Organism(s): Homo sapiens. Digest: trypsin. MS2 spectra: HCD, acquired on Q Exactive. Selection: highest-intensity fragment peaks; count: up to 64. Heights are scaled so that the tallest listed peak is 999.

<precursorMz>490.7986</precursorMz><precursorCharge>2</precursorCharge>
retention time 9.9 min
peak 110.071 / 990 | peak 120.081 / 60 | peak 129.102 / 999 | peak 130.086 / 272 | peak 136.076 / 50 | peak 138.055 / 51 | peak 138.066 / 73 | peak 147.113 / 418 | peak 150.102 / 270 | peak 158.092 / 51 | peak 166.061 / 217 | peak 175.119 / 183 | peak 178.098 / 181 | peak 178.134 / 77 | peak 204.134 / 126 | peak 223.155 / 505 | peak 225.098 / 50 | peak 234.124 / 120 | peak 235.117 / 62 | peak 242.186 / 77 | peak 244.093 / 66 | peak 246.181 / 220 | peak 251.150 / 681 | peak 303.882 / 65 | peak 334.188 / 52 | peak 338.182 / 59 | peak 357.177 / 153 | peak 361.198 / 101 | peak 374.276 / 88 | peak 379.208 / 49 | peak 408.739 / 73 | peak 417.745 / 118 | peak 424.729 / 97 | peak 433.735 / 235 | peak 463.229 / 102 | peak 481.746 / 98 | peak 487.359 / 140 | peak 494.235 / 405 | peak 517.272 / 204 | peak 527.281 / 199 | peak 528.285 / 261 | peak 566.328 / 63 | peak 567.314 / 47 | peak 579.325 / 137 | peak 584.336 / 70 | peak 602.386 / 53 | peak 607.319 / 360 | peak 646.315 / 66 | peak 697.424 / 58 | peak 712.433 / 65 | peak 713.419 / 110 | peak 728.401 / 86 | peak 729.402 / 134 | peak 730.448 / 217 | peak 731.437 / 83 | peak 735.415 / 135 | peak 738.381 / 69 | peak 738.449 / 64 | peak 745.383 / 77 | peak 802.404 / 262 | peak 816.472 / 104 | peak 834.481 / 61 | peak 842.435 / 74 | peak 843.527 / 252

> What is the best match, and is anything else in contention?
HLQDIKVK
Assignment confidence: 0.99
Could also be: n/a

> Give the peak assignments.
129.102 y1-H2O+, 110.071 immonium H, 251.150 b2+, 223.155 a2+, 147.113 y1+, 494.235 b4+, 607.319 b5+, 130.086 y1-NH3+, 843.527 y7+, 246.181 y2+, 730.448 y6+, 357.177 int. LQD, 487.359 y4+, 579.325 a5+, 735.415 b6+, 417.745 b7++, 713.419 y6-NH3+, 816.472 b7-H2O+, 361.198 b3-H2O+, 374.276 y3+, 242.186 int. IK, 408.739 b7-H2O++, 244.093 int. QD, 712.433 y6-H2O+, 834.481 b7+, 602.386 y5+, 379.208 b3+

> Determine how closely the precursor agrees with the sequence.
The theoretical value, m/z 490.7980, yields a relative error of +1.2 ppm.

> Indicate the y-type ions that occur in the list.
y1, y2, y3, y4, y5, y6 and y7.

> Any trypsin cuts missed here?
1 (after K6).

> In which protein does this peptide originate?
Nucleosome assembly protein 1-like 4 (NAP1L4, Q99733), residues 187 to 194.